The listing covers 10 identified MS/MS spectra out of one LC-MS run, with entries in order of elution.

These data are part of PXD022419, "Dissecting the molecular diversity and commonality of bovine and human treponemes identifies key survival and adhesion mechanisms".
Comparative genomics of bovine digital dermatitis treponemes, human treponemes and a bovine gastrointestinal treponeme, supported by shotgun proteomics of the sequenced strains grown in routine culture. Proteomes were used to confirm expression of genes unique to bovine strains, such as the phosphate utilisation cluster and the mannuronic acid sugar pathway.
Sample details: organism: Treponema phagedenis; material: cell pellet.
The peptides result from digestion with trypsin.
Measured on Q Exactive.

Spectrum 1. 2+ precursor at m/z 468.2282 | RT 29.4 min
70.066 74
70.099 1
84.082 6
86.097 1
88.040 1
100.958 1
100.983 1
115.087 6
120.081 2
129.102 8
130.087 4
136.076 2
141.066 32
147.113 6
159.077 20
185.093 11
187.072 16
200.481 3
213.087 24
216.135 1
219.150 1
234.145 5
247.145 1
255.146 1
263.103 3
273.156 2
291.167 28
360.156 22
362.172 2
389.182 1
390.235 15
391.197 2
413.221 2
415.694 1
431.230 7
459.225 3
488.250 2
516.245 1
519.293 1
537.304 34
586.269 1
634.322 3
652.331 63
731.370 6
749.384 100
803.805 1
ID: ADPDFVGSK
Probability correct: 0.99
Fragment annotation: {"147.113": "y1 +K", "234.145": "y2 +S", "291.167": "y3 +G", "390.235": "y4 +V", "537.304": "y5 +F", "652.331": "y6 +D", "749.384": "y7 +P", "187.072": "b2 +AD", "129.102": "y1-H2O", "130.087": "y1-NH3", "216.135": "y2-H2O", "273.156": "y3-H2O", "519.293": "y5-H2O", "634.322": "y6-H2O", "731.370": "y7-H2O", "159.077": "a2", "459.225": "prec-H2O²⁺", "185.093": "int(DP-CO)", "213.087": "int(DP)", "219.150": "int(FV-CO)", "247.145": "int(FV)", "263.103": "int(DF)", "360.156": "int(PDF)", "362.172": "int(DFV)", "391.197": "int(FVGS)", "516.245": "int(PDFVG)", "70.066": "P immonium", "84.082": "K-NH3 immonium", "88.040": "D immonium", "120.081": "F immonium"}

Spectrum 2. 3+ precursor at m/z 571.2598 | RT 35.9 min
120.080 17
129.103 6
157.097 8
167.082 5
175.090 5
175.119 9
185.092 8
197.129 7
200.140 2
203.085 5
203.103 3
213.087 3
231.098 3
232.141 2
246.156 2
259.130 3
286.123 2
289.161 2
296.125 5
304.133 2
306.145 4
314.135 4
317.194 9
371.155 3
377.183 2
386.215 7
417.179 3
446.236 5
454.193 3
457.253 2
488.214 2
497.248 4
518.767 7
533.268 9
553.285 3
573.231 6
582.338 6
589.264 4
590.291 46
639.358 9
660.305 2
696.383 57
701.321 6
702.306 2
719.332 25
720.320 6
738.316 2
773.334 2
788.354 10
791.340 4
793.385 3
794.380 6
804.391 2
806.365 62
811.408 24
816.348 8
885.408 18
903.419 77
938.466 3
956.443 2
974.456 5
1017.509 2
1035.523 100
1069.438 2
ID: MATETGFAPSEGSEAAR
Probability correct: 0.99
Fragment annotation: {"175.119": "y1 +R", "246.156": "y2 +A", "317.194": "y3 +A", "446.236": "y4 +E", "533.268": "y5 +S", "590.291": "y6 +G", "719.332": "y7 +E", "806.365": "y8 +S", "903.419": "y9 +P", "974.456": "y10 +A", "203.085": "b2 +MA", "304.133": "b3 +T", "738.316": "b7", "701.321": "y7-H2O", "702.306": "y7-NH3", "788.354": "y8-H2O", "885.408": "y9-H2O", "956.443": "y10-H2O", "286.123": "b3-H2O", "573.231": "b6-H2O", "791.340": "b8-H2O", "175.090": "a2", "157.097": "int(PS-CO)", "167.082": "int(PS-H2O)", "185.092": "int(PS)", "203.103": "int(TE-CO)", "213.087": "int(TE-H2O)", "231.098": "int(TE)", "296.125": "int(PSE-H2O)", "306.145": "int(TGF)", "314.135": "int(PSE)", "371.155": "int(PSEG)", "377.183": "int(TGFA)", "120.080": "F immonium"}

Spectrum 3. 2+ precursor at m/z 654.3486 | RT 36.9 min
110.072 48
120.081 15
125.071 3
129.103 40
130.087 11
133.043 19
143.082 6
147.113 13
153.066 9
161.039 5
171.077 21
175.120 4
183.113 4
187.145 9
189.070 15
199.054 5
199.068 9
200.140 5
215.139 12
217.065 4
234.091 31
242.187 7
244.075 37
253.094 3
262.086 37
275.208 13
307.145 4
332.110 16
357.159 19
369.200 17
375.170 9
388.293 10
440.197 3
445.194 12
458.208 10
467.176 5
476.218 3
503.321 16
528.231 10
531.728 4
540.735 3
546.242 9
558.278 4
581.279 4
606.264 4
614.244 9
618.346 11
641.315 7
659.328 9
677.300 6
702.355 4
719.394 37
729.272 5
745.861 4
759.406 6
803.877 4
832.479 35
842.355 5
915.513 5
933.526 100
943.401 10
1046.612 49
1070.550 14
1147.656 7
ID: C(cam)TITLTDDLKK
Probability correct: 0.99
Fragment annotation: {"147.113": "y1 +K", "275.208": "y2 +K", "388.293": "y3 +L", "503.321": "y4 +D", "618.346": "y5 +D", "719.394": "y6 +T", "832.479": "y7 +L", "933.526": "y8 +T", "1046.612": "y9 +I", "1147.656": "y10 +T", "262.086": "b2 +C(cam)T", "375.170": "b3 +I", "476.218": "b4 +T", "129.103": "y1-H2O", "130.087": "y1-NH3", "915.513": "y8-H2O", "244.075": "b2-H2O", "357.159": "b3-H2O", "458.208": "b4-H2O", "133.043": "a1", "234.091": "a2", "187.145": "int(TI-CO)", "215.139": "int(TI)", "242.187": "int(LK)", "332.110": "int(TDD)", "445.194": "int(LTDD)"}

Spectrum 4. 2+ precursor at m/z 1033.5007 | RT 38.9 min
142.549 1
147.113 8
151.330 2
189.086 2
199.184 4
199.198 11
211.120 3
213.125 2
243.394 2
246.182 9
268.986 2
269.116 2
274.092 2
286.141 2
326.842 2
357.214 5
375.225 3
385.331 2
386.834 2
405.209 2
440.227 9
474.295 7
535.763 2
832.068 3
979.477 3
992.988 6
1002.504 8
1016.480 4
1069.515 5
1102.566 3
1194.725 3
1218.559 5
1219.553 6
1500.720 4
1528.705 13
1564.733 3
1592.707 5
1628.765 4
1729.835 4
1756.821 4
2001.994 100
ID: ARPDTM(ox)INTAMSTGEVEVK
Probability correct: 0.90
Fragment annotation: {"147.113": "y1 +K", "246.182": "y2 +V", "375.225": "y3 +E", "474.295": "y4 +V", "979.477": "y9", "440.227": "b4", "1016.480": "b9", "1218.559": "b11 +AM", "1592.707": "b15", "357.214": "y3-H2O", "211.120": "b2-NH3", "1069.515": "b10-H2O", "1528.705": "b15-CH4SO", "1756.821": "b17-CH4SO", "286.141": "int(GEV)", "1219.553": "b11 13C"}

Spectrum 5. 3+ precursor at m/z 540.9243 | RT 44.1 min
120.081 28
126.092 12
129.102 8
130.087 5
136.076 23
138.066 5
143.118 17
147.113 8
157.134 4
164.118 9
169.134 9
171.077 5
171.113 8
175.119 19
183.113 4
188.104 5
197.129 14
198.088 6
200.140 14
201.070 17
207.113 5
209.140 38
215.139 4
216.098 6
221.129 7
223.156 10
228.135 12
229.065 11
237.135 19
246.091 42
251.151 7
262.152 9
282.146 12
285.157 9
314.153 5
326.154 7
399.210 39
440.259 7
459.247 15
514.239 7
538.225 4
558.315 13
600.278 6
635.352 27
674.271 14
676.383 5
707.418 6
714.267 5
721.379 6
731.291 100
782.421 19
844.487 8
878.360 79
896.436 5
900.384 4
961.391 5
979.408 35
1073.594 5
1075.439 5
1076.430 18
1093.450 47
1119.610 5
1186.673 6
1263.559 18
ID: HISFDEGNYVFHR
Probability correct: 0.90
Fragment annotation: {"175.119": "y1 +R", "459.247": "y3 +FH", "558.315": "y4 +V", "721.379": "y5 +Y", "251.151": "b2 +HI", "600.278": "b5 +SFD", "900.384": "b8 +EGN", "223.156": "a2", "120.081": "F immonium", "136.076": "Y immonium"}
Apparently also in the isolation window: MNIGINTFGC(cam)DHSR (3+), giving b2 246.091, y2 262.152, y3 399.210, y4 514.239, y5 674.271, y6 731.291, y7 878.360, y8 979.408, y9 1093.450, y11 1263.559

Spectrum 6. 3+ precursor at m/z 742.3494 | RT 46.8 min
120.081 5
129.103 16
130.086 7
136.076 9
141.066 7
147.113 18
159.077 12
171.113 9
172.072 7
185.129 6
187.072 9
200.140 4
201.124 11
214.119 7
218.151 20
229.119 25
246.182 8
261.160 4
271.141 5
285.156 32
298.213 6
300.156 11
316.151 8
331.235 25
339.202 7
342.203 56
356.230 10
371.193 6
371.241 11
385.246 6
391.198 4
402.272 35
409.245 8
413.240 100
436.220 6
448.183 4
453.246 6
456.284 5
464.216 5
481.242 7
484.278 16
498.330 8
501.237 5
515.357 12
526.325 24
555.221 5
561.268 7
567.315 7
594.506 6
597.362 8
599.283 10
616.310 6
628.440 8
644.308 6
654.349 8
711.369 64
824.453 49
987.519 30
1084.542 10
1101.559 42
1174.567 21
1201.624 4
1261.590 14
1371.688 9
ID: GESDIIFMASPSKEQEEEAK
Probability correct: 0.90
Fragment annotation: {"147.113": "y1 +K", "218.151": "y2 +A", "1174.567": "y10", "1261.590": "y11 +S", "187.072": "b2 +GE", "129.103": "y1-H2O", "130.086": "y1-NH3", "200.140": "y2-H2O", "201.124": "y2-NH3", "159.077": "a2", "120.081": "F immonium"}
Apparently also in the isolation window: IGNVNYLGSGTYVK (2+), giving b2 171.113, y2 246.182, b3 285.156, y3 409.245, y5 567.315, y6 654.349, y7 711.369, y8 824.453, y9 987.519, y10 1101.559, y13 1371.688

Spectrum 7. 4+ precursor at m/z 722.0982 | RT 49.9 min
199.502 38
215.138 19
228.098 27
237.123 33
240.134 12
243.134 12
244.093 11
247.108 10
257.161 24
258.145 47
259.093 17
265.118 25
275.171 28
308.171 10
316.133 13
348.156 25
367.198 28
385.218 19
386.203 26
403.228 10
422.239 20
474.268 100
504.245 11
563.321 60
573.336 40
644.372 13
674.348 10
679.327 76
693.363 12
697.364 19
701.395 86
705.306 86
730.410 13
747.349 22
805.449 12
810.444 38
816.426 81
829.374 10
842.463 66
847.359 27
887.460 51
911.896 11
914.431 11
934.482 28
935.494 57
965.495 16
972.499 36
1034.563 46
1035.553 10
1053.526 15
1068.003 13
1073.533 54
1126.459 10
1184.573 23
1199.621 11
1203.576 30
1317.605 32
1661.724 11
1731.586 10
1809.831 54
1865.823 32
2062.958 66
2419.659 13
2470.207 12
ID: GVYTTMVAHVTNASHNEWADGAVAQQK
Probability correct: 0.90
Fragment annotation: {"275.171": "y2 +QK", "403.228": "y3 +Q", "474.268": "y4 +A", "573.336": "y5 +V", "644.372": "y6 +A", "701.395": "y7 +G", "816.426": "y8 +D", "887.460": "y9 +A", "1073.533": "y10 +W", "2062.958": "y19", "257.161": "y2-H2O", "258.145": "y2-NH3", "385.218": "y3-H2O", "386.203": "y3-NH3", "1184.573": "y11-H2O", "1809.831": "y17-NH3", "504.245": "b5-H2O", "244.093": "int(ADG)", "308.171": "int(VAH)"}
Apparently also in the isolation window: GSTYVELEPVYGK (2+), giving y3 367.198, y5 563.321, y7 805.449, y8 934.482

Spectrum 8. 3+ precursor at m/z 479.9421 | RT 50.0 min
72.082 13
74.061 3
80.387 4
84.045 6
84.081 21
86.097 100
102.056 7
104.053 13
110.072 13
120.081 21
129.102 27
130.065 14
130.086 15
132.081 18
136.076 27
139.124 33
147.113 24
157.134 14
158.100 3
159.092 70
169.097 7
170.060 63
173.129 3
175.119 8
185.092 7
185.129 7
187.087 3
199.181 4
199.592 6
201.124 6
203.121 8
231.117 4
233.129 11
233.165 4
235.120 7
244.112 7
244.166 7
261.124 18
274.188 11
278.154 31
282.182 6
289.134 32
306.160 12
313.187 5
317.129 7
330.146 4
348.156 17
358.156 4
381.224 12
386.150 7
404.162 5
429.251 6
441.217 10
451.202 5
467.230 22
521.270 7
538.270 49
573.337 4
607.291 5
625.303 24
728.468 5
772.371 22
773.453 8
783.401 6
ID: IPAIFIESSVPHK
Probability correct: 0.90
Fragment annotation: {"147.113": "y1 +K", "74.061": "y1²⁺", "381.224": "y3 +PH", "783.401": "y7", "282.182": "b3 +IPA", "129.102": "y1-H2O", "130.086": "y1-NH3", "429.251": "int(PAIF)", "72.082": "V immonium", "84.045": "E-H2O immonium", "84.081": "K-NH3 immonium", "86.097": "L/I immonium", "102.056": "E immonium", "110.072": "H immonium", "120.081": "F immonium"}
Apparently also in the isolation window: WFSPYMK (2+), giving y2 278.154, y3 441.217, y4 538.270, y5 625.303, y6 772.371

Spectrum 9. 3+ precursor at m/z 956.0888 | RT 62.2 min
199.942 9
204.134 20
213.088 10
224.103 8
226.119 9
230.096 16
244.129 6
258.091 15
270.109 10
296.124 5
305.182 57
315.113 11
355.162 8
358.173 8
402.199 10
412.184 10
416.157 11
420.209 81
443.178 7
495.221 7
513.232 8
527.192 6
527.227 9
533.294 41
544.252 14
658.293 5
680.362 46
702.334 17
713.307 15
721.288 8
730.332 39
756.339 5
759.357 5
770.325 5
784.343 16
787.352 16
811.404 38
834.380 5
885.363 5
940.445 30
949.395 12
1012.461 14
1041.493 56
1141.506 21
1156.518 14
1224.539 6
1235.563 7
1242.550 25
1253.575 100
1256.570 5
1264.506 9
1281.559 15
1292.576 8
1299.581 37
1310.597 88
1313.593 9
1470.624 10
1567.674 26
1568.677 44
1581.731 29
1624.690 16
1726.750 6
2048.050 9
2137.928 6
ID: KDNWWGPAGETGPC(cam)GPDTEMFIDTGK
Probability correct: 0.99
Fragment annotation: {"204.134": "y2 +GK", "305.182": "y3 +T", "420.209": "y4 +D", "533.294": "y5 +I", "680.362": "y6 +F", "811.404": "y7 +M", "940.445": "y8 +E", "1041.493": "y9 +T", "1156.518": "y10 +D", "1253.575": "y11 +P", "1310.597": "y12 +G", "1470.624": "y13 +C(cam)", "1567.674": "y14 +P", "784.343": "y14²⁺", "1624.690": "y15 +G", "244.129": "b2 +KD", "358.173": "b3 +N", "544.252": "b4 +W", "730.332": "b5 +W", "787.352": "b6 +G", "1012.461": "b9 +PAG", "1141.506": "b10 +E", "1242.550": "b11 +T", "1299.581": "b12 +G", "402.199": "y4-H2O", "1235.563": "y11-H2O", "1292.576": "y12-H2O", "226.119": "b2-H2O", "527.227": "b4-NH3", "713.307": "b5-NH3", "770.325": "b6-NH3", "1224.539": "b11-H2O", "702.334": "a5", "759.357": "a6", "213.088": "int(PD)", "230.096": "int(PC(cam)-CO)", "258.091": "int(PC(cam))", "270.109": "int(GPD)", "315.113": "int(GPC(cam))", "355.162": "int(PAGE)", "416.157": "int(DNW)", "443.178": "int(PDTE)", "513.232": "int(PAGETG)", "527.192": "int(PC(cam)GPD)", "721.288": "int(PDTEMF)", "1568.677": "y14 13C"}

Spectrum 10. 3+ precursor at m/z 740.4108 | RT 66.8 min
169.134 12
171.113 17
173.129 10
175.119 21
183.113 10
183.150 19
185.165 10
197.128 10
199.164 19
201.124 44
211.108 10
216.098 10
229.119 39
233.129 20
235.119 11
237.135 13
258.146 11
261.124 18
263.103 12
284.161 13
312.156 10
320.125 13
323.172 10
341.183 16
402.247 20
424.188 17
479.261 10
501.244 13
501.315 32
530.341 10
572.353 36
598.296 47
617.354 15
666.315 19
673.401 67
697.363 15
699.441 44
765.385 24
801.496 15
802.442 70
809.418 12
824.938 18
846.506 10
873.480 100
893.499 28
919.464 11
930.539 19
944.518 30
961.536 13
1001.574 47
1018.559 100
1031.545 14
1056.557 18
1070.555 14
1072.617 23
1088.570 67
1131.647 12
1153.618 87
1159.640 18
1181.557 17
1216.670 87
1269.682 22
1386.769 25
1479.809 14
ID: KGISTLVFDGIGSAAETAVINR
Probability correct: 0.99
Fragment annotation: {"175.119": "y1 +R", "402.247": "y3 +IN", "501.315": "y4 +V", "572.353": "y5 +A", "673.401": "y6 +T", "802.442": "y7 +E", "873.480": "y8 +A", "944.518": "y9 +A", "1031.545": "y10 +S", "1088.570": "y11 +G", "699.441": "b7", "846.506": "b8 +F", "961.536": "b9 +D", "1018.559": "b10 +G", "1131.647": "b11 +I", "1070.555": "y11-H2O", "171.113": "int(GI)", "173.129": "int(IS-CO)", "183.113": "int(IS-H2O)", "201.124": "int(IS)", "216.098": "int(GSA)", "258.146": "int(GIS)", "263.103": "int(FD)", "320.125": "int(FDG)"}